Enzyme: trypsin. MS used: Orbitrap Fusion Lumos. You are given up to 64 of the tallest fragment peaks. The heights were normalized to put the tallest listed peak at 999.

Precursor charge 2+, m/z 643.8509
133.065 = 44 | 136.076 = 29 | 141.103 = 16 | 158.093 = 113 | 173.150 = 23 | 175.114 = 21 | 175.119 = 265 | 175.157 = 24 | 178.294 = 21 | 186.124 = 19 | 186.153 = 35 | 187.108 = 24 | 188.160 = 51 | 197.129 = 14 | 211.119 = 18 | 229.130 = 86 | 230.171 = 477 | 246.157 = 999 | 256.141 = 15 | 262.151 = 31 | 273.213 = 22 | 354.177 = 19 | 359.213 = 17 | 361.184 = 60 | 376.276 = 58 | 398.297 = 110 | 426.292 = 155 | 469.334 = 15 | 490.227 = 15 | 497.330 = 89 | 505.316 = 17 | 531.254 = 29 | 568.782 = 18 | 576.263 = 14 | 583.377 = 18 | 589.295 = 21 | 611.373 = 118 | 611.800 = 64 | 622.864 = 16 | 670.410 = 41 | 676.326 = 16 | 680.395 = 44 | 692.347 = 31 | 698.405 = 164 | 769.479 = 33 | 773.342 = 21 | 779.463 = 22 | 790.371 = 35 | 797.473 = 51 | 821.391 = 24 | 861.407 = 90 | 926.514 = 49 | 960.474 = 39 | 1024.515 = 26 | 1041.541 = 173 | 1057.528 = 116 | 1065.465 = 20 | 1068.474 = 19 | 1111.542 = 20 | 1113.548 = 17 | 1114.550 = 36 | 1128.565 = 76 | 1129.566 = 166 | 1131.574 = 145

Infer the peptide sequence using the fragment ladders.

Since the precursor at m/z 643.8509 has charge 2+, its neutral mass is 1285.687 Da.

Starting from water plus a proton (19.018), the y series reads from the C-terminus:
y1 175.119: +156.101 = R
y2 246.157: +71.038 = A
y3 361.184: +115.027 = D
y4 490.227: +129.043 = E
y5 589.295: +99.068 = V
y6 676.326: +87.031 = S
y7 790.371: +114.045 = N
y8 861.407: +71.036 = A
y9 960.474: +99.067 = V
Last y -> MH+ (whole peptide): 326.22 = P with the terminal +229.16

With a proton (1.007) as the starting point, the b ladder from the N-terminus reads:
b2 426.292: +425.285 = a gap (could be P + V, after taking off the terminal +229.16, in either order)
b3 497.330: +71.038 = A
b4 611.373: +114.043 = N
b5 698.405: +87.032 = S
b6 797.473: +99.068 = V
b7 926.514: +129.041 = E
b8 1041.541: +115.027 = D
Subtracting water and the last b ion from MH+: 227.14 = a gap (could be A + R, or L/I + N, or Q + V, in either order)

The sequence assigned to this spectrum is (tmt)-PVANSVEDAR, and its computed mass is 1285.683 Da.

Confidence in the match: very strong, 99%
Peaks accounted for: y2 = 246.157; whole tag = 230.171; y1 = 175.119; b8 = 1041.541; b5 = 698.405; b2 = 426.292; b4 = 611.373; y1-17 = 158.093; a2 = 398.297; y8 = 861.407; b3 = 497.330; y2-17 = 229.130; y3 = 361.184; b6 = 797.473; b7 = 926.514; b5-18 = 680.395; a5 = 670.410; y9 = 960.474; y7 = 790.371; a6 = 769.479; b8-17 = 1024.515; int(SV) = 187.108; b6-18 = 779.463; y7-17 = 773.342; y5 = 589.295; a4 = 583.377; y6 = 676.326; y4 = 490.227; a3 = 469.334